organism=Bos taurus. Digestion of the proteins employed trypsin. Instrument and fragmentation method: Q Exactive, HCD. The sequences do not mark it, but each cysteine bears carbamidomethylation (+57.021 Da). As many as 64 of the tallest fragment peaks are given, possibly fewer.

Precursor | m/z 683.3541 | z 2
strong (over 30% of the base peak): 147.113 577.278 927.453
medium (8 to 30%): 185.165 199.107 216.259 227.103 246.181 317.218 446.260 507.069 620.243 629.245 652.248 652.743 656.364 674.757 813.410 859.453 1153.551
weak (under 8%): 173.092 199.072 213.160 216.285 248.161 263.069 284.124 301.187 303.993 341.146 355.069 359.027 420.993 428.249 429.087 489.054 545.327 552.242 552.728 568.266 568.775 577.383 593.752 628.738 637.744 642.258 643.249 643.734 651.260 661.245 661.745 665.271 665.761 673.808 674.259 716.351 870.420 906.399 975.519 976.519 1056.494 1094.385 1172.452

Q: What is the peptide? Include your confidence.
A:
1. VIPEGGPPQNETK (0.99)

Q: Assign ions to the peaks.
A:
y11++: 577.278
y9: 927.453
y1: 147.113
y11: 1153.551
int PE: 227.103
a2: 185.165
y7: 813.410
int PE-CO: 199.107
int PEGG: 341.146
y10: 1056.494
int PEG: 284.124
b2: 213.160
y2: 248.161
y6: 716.351

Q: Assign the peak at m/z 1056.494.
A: m/z 1056.494 is labelled y10, which refers to the last 10 residues (EGGPPQNETK), charge 1+.

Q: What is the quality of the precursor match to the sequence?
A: Theoretical m/z 683.3541; mass error 0.0 ppm.

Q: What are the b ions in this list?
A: b2.

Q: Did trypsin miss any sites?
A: Missed cleavages: none.